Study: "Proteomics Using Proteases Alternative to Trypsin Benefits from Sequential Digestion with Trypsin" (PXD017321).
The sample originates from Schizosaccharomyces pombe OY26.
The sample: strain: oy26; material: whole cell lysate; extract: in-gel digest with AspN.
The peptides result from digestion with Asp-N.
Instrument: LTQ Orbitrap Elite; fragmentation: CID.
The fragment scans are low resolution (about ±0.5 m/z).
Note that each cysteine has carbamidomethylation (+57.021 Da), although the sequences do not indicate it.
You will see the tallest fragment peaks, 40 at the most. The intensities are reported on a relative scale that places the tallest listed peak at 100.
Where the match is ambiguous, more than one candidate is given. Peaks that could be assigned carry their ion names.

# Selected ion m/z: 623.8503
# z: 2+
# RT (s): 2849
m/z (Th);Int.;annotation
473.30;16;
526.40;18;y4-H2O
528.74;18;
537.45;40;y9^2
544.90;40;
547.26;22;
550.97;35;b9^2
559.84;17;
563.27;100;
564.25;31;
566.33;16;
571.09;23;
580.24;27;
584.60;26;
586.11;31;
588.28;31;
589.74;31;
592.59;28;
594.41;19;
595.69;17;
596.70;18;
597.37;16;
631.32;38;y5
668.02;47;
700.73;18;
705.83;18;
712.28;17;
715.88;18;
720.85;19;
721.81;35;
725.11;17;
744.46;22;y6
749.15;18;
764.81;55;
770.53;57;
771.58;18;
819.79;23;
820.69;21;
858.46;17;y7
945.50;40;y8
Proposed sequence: (+42.01)-MKSNLSLKRQ
Match confidence: confident, 99%
PTMs: acetylation on the N-terminus
Calculated monoisotopic mass: 1245.6863 Da
Matched intensity: 19%
Cleavages seen: 6 of 9
From protein: Uncharacterized WD repeat-containing protein C1773.01 (SPBC1773.01, O94560)
Precursor neutral mass: 1245.686 Da